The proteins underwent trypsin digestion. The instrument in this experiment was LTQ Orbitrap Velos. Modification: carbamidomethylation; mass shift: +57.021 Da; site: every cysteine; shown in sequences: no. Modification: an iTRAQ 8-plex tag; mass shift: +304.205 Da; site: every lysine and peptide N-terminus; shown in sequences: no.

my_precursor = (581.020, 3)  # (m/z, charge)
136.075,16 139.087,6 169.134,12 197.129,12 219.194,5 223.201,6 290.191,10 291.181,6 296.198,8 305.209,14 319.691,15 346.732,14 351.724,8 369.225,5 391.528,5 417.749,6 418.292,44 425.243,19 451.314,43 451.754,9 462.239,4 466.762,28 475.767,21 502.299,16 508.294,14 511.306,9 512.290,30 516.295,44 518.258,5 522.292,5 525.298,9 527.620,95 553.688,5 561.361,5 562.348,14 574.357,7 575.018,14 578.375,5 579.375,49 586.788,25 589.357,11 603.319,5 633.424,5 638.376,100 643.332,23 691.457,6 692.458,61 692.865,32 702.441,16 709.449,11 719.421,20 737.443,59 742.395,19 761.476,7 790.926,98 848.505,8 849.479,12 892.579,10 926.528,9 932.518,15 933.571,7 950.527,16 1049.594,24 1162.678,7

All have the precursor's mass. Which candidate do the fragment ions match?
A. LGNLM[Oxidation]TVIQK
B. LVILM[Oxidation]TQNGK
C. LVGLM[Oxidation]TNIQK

Candidate A: LGNLM[Oxidation]TVIQK. Count of matched b and y ions: 13 for A, 2 for B and 8 for C.

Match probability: 99%
Assigned peaks:
ion	m/z
y2++	290.19
tag ion	305.21
y3++	346.73
b1	418.29
y1	451.31
y6-H2O++	511.31
a3	561.36
y2-NH3	562.35
parent-H2O+++	575.02
y2	579.38
b3	589.36
y3	692.46
b4	702.44
b5	849.48
y5	892.58
b6-H2O	932.52
b6	950.53
b7	1049.59
b8	1162.68